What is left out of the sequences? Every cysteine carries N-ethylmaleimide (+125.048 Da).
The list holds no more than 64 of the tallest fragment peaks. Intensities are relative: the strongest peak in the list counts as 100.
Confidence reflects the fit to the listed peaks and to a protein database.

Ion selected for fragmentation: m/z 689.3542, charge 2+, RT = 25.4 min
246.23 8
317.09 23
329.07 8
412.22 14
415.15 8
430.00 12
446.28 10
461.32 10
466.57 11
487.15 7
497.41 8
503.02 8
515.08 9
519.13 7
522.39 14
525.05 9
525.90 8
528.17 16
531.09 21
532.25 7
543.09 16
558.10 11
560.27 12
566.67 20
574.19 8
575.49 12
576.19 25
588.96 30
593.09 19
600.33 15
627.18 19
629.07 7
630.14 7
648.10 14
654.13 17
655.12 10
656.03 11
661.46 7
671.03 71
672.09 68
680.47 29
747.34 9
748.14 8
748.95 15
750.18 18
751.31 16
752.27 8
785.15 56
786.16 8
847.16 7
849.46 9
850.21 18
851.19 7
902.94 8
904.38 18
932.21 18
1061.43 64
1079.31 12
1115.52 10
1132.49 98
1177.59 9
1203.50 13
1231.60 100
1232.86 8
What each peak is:
1231.60,b10+
1132.49,b9+
1061.43,b8+
785.15,b6+
680.47,p-H2O++
576.19,y5-NH3+
317.09,y3+
593.09,y5+
850.21,y7+
932.21,b7+
528.17,b4+
1203.50,y10-H2O+ or a10+
656.03,b5+
1115.52,b9-NH3+
446.28,y4+
246.23,y2+
786.16,b6+ isotope
851.19,y7+ isotope
Possible sequences: {"RELEQEFEAVK": "near certain"}
Molecular formula: C60H96N16O21 | Calculated monoisotopic mass: 1376.6936 Da | Mass error: +0.2 ppm | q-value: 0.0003 | Order not shown by the fragments: R1-E4

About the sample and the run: Protein cleavage by trypsin. Measured on Orbitrap Fusion Lumos (CID). Fragment masses are of low resolution, good to about 0.5 m/z.